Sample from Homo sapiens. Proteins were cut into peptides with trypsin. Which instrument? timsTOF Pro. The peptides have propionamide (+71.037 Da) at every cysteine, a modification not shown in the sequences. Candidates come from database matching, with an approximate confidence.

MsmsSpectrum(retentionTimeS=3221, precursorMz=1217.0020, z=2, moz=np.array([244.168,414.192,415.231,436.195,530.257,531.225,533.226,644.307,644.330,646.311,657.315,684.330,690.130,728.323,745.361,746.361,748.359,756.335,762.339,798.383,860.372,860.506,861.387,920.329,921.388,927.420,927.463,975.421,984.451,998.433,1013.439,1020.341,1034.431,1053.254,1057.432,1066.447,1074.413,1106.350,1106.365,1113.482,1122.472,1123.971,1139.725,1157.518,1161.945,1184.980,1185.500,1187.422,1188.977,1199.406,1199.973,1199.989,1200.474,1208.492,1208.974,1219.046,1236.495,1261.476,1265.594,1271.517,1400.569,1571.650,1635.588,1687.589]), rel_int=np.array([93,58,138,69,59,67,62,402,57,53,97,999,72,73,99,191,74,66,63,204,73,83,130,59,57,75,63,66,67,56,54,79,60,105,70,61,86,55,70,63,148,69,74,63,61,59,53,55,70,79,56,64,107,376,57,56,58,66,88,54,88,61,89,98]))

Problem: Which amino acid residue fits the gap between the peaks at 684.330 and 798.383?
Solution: The difference is 114.053, which corresponds to asparagine (N), residue mass 114.043.

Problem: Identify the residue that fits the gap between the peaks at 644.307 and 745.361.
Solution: The match is threonine (T): gap 101.054, residue mass 101.048.

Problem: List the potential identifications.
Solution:
- (+42.01)-M(+15.99)LNNLTDCEDGDGGANPGDGNPK (0.99)

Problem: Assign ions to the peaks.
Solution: 244.168 is y2 | 415.231 is y4 | 530.257 is y5 | 531.225 is b4 | 644.307 is b5 | 684.330 is y7 | 728.323 is b6-NH3 | 745.361 is b6 | 798.383 is y8 | 860.372 is b7 | 1034.431 is b8 | 1057.432 is y21-NH3²⁺ | 1113.482 is y22-H2O²⁺ | 1122.472 is y22²⁺ | 1208.492 is p-NH3²⁺ | 1261.476 is b10-NH3 | 1271.517 is b11-CH4SO

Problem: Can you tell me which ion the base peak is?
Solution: m/z 684.330 is assigned as y7, that is, the last 7 residues (PGDGNPK), charge 1+.

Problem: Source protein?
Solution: Isoform 2 of Solute carrier family 12 member 5 (SLC12A5, Q9H2X9-2), residues 1 to 23.